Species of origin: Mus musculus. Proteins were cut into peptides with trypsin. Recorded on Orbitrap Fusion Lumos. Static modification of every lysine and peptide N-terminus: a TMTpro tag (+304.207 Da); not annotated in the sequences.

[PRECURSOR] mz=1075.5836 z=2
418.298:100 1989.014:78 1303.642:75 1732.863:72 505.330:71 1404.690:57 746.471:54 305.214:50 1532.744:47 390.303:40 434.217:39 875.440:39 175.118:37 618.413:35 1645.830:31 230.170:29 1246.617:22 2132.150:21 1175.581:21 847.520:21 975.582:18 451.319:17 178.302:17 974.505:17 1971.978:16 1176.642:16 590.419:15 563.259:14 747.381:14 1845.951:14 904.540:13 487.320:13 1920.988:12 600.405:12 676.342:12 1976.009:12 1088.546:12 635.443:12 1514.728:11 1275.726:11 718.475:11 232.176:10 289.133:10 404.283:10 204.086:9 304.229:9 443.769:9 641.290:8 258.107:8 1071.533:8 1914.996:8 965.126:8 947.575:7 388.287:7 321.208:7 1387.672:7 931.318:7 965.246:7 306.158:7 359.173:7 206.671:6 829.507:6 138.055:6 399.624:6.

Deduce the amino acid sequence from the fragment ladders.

In neutral form, the 2+ precursor at m/z 1075.5836 has a mass of 2149.153 Da.

y series read C-terminus first; origin at water plus a proton (19.018):
y1 175.118: +156.100 = R
y2 306.158: +131.040 = M
y3 434.217: +128.059 = Q
y4 563.259: +129.042 = E
y5 676.342: +113.083 = L/I
y6 747.381: +71.039 = A
y 875.440: +128.059 = a gap, perhaps Q, or A + G
y 974.505: +99.065 = V
y 1088.546: +114.041 = N
y 1175.581: +87.035 = S
y 1246.617: +71.036 = A
y 1303.642: +57.025 = G
y 1404.690: +101.048 = T
y 1532.744: +128.054 = Q
y 1645.830: +113.086 = L/I
y 1732.863: +87.033 = S
The last y ion falls 417.30 short of MH+, which corresponds to L/I with the terminal +304.21

b series, read from the N-terminus, beginning at a proton (1.007):
b1 418.298: +417.291 = L/I with the terminal +304.21
b2 505.330: +87.032 = S
b3 618.413: +113.083 = L/I
b4 746.471: +128.058 = Q
b5 847.520: +101.049 = T
b6 904.540: +57.020 = G
b7 975.582: +71.042 = A
b9 1176.642: +201.060 = a gap, perhaps N + S
b10 1275.726: +99.084 = V

So far the sequence reads LSLQTGASNV[128.059]ALEQMR, with masses in place of the unread parts. L stands for leucine or isoleucine, which have the same mass.

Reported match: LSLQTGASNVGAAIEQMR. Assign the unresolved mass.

128.059 = GA (calculated 128.059)
Peptide mass: 2149.149 Da (calculated).

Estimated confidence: near certain, 99%
Fragment assignments:
m/z 175.118: y1
m/z 258.107: int(EQ)
m/z 289.133: y2-NH3
m/z 305.214: cleaved tag
m/z 306.158: y2
m/z 390.303: a1
m/z 418.298: b1
m/z 434.217: y3
m/z 487.320: b2-H2O
m/z 505.330: b2
m/z 563.259: y4
m/z 590.419: a3
m/z 600.405: b3-H2O
m/z 618.413: b3
m/z 676.342: y5
m/z 718.475: a4
m/z 746.471: b4
m/z 747.381: y6
m/z 829.507: b5-H2O
m/z 847.520: b5
m/z 875.440: y8
m/z 904.540: b6
m/z 974.505: y9
m/z 975.582: b7
m/z 1071.533: y10-NH3
m/z 1088.546: y10
m/z 1175.581: y11
m/z 1176.642: b9
m/z 1246.617: y12
m/z 1275.726: b10
m/z 1303.642: y13
m/z 1387.672: y14-NH3
m/z 1404.690: y14
m/z 1514.728: y15-H2O
m/z 1532.744: y15
m/z 1645.830: y16
m/z 1732.863: y17